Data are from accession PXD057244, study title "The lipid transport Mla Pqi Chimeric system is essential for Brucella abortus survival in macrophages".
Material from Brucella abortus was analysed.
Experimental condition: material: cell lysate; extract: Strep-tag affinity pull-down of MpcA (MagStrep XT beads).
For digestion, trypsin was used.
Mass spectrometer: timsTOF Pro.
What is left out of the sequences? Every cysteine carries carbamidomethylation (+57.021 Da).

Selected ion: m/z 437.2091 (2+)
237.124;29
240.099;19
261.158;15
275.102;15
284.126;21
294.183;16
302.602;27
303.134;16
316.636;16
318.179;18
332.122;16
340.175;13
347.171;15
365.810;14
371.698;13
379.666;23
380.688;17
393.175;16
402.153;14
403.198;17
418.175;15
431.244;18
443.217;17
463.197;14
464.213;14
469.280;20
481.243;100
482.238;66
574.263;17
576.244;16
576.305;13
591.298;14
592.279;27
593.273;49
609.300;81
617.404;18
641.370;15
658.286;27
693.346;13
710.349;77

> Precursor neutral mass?
872.404 Da, obtained as 2 × (m/z − 1.00728).

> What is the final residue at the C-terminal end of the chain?
Residue: lysine (K).

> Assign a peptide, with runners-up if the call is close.
  YTQYGNK, firm

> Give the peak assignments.
481.243 → y4
609.300 → y5
710.349 → y6
237.124 → a2
592.279 → y5-NH3
318.179 → y3
393.175 → b3
261.158 → y2
464.213 → y4-NH3
463.197 → int. QYGN

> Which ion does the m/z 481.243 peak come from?
That peak, m/z 481.243, is y4: the last 4 residues (YGNK), charge 1+.